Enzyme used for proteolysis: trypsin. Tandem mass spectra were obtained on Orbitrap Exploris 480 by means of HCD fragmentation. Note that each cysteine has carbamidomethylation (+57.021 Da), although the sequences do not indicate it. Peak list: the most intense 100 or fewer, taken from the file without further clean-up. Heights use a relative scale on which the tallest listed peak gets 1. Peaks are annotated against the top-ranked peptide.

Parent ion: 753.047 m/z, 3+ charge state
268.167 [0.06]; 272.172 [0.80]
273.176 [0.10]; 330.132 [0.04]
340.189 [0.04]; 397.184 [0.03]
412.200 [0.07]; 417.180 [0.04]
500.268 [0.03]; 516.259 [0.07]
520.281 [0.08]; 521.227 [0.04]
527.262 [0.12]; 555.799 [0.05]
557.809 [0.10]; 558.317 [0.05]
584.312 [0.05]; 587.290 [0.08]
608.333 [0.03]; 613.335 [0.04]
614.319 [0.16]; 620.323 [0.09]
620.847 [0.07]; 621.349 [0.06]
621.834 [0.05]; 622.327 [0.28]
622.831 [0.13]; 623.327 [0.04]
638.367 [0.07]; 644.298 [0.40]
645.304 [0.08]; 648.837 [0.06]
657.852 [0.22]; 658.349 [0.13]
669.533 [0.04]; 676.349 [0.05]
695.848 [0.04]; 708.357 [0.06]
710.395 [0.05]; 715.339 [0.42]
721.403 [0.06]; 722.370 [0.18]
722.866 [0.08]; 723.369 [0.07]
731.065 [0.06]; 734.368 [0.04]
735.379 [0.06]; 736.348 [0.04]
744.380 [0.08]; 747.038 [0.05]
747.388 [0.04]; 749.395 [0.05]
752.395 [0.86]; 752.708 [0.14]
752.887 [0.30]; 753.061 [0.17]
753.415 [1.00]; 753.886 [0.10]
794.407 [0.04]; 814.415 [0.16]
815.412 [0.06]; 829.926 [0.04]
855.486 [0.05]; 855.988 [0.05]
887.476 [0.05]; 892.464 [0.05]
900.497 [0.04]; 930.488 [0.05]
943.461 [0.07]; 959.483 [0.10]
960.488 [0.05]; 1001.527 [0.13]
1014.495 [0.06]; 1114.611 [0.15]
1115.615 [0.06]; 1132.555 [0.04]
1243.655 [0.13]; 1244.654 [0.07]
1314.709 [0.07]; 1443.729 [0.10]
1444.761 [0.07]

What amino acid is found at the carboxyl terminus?
R, arginine.

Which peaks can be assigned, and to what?
272.172 y2+ +PR; 587.290 y5+ +AED; 644.298 y6+ +G; 715.339 y7+ +A; 814.415 y8+ +V; 943.461 y9+ +E; 1014.495 y10+ +A; 930.488 b8+; 1001.527 b9+ +A; 1114.611 b10+ +L; 557.809 b10++; 1243.655 b11+ +E; 622.327 b11++; 1314.709 b12+ +A; 657.852 b12++; 1443.729 b13+ +E; 722.370 b13++; 613.335 b11-H2O++; 648.837 b12-H2O++; 747.038 p-H2O+++; 747.388 p-NH3+++; 330.132 int(EAE); 273.176 y2+ isotope; 622.831 b11++ isotope; 623.327 b11++ 2nd isotope; 645.304 y6+ isotope; 658.349 b12++ isotope; 722.866 b13++ isotope; 723.369 b13++ 2nd isotope; 815.412 y8+ isotope; 1115.615 b10+ isotope; 1244.654 b11+ isotope

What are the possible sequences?
FGPPFRVEALEAEVAGAEDPR, 99%

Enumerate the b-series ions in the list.
b8, b9, b10, b11, b12 and b13.